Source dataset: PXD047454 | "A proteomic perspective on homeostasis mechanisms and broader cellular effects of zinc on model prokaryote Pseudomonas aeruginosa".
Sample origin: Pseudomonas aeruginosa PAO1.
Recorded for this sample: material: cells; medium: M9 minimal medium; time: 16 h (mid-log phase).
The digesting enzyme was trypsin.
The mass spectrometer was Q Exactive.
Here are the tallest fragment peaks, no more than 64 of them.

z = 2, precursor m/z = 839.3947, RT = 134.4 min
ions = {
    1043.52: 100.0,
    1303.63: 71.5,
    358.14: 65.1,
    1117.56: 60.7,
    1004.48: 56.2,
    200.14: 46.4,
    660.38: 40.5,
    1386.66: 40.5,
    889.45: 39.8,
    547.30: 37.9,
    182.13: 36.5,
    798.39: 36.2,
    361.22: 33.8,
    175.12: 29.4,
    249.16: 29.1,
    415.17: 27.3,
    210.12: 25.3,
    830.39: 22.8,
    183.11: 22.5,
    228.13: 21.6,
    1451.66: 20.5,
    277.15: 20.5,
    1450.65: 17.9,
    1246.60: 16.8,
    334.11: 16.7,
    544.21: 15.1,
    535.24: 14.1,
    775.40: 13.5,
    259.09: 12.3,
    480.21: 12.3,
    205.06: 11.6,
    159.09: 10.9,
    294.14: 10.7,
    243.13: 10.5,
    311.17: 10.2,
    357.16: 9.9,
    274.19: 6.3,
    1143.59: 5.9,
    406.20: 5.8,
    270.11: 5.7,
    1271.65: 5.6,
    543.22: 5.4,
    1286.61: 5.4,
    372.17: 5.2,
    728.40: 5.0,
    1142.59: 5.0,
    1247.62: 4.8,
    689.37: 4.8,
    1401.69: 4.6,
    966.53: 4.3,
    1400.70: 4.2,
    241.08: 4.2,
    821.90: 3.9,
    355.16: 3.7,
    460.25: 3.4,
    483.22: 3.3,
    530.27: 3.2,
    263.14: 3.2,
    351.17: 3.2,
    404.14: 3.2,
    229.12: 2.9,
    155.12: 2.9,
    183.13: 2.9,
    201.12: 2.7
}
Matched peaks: 1303.63 [y11], 358.14 [b3-NH3], 1117.56 [y9], 1004.48 [y8], 200.14 [a2], 660.38 [y5], 1386.66 [y12-CH4SO], 889.45 [y7], 547.30 [y4], 361.22 [y3], 175.12 [y1], 415.17 [b4-NH3], 210.12 [b2-H2O], 830.39 [parent-H2O²⁺], 228.13 [b2], 1451.66 [y12 isotope], 1450.65 [y12], 1246.60 [y10], 334.11 [int(M(+15.99)GE)], 544.21 [b5-NH3], 775.40 [y6], 205.06 [int(M(+15.99)G)], 159.09 [imm(W)], 243.13 [int(EL)], 311.17 [b3-CH4SO], 357.16 [b3-H2O], 274.19 [y2], 543.22 [b5-H2O], 1286.61 [y11-NH3], 530.27 [y4-NH3], 229.12 [int(LD)], 201.12 [int(LD-CO)]
Assignment: QVM(+15.99)GELDNDIWSVR (0.99)
Modifications: oxidation on M3; Matched intensity: 67%; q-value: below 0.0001; Protein match: Tyrosine porin OpdT (opdT, Q9I0X7); Position in protein: 281-294; Protein's organism: Pseudomonas aeruginosa; Precursor neutral mass: 1676.775 Da